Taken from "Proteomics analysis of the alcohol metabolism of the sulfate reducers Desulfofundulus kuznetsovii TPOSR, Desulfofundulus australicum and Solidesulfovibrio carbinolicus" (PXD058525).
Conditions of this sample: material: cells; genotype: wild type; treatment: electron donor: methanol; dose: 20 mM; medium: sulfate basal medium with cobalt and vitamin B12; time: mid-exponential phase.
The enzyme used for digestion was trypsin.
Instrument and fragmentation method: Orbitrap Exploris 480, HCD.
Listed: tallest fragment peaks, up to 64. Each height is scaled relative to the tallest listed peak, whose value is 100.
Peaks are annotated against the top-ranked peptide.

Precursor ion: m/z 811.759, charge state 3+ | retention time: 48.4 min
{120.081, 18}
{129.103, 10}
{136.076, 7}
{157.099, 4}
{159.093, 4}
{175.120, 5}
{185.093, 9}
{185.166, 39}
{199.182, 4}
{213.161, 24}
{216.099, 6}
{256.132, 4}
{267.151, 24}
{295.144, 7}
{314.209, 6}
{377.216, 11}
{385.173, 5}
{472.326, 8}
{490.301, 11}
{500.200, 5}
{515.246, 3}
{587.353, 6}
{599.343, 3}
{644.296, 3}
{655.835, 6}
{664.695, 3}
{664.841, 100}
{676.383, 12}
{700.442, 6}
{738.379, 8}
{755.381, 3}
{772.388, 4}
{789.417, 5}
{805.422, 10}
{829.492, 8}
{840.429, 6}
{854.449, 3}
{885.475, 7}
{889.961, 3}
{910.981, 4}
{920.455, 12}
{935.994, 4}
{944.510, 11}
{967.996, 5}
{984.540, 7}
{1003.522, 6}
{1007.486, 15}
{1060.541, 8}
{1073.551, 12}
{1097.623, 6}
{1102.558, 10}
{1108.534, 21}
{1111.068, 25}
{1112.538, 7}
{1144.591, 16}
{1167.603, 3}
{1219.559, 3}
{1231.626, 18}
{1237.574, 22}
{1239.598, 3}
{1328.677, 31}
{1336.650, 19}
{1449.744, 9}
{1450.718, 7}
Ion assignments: y1 +R at 175.120 | y3 +TT at 377.216 | y4 +I at 490.301 | y5 +W at 676.383 | y6 +E at 805.422 | y7 +D at 920.455 | y8 +S at 1007.486 | y9 +T at 1108.534 | y10 +E at 1237.574 | y11 +V at 1336.650 | y12 +I at 1449.744 | y13++ +K at 789.417 | y16++ +DLE at 967.996 | y17++ +A at 1003.522 | y18++ +N at 1060.541 | y19++ +T at 1111.068 | y20++ +L at 1167.603 | b2 +VL at 213.161 | b3 +T at 314.209 | b9 at 984.540 | b10 +I at 1097.623 | y10-H2O at 1219.559 | y19-NH3++ at 1102.558 | a2 at 185.166 | internal TN at 216.099 | imm(W) at 159.093
Leading candidate: VLTNADLEKIVETSDEWITTR (prob. 99%)
Matched intensity: 44%
Backbone bonds with an ion: 17 of 20
Source protein: Beta-ketoacyl-[acyl-carrier-protein] synthase III (fabH, A0A4P6HM95)
Residues: 18-38
Observed mass: 2432.255 Da
Likely also present: FFPSAEDEIDALLR, 2+, precursor 811.91. Ions: b2 at 295.144 | y4 at 472.326 | y5 at 587.353 | y6 at 700.442 | y8 at 944.510 | y9 at 1073.551 | y10 at 1144.591 | y11 at 1231.626 | y12 at 1328.677